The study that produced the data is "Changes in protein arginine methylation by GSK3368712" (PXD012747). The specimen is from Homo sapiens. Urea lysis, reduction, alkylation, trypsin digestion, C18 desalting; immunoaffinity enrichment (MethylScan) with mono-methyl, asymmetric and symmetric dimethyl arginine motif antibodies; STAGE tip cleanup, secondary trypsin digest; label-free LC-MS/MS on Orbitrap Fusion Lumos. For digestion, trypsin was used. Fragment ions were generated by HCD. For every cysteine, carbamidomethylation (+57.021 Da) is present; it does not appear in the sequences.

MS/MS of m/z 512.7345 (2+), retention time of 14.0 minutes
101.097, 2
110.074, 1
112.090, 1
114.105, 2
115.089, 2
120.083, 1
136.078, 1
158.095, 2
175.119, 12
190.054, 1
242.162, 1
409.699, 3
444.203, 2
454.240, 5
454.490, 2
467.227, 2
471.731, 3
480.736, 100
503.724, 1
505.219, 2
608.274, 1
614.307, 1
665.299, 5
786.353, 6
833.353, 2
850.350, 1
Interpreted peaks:
y1 175.119
y6 608.274
y7 665.299
b1 190.054
b8 850.350
y1-NH3 158.095
y8-NH3^2+ 409.699
b6-CH4SO 614.307
b8-CH4SO 786.353
parent-CH4SO^2+ 480.736
parent-H2O^2+ 503.724
imm. F 120.083
Possible peptides: {"(+42.01)-M(+15.99)R(+14.02)GGGFGDR": 0.99}
Modified residues: acetylation on the N-terminus, oxidation on M1 and methylation on R2 | Monoisotopic mass: 1023.4556 Da | Precursor error: -1.1 ppm | Share of listed intensity explained: 83% | Protein match: Probable ATP-dependent RNA helicase DDX17 (DDX17, Q92841) | Protein positions: 80-88 | Taxon: Homo sapiens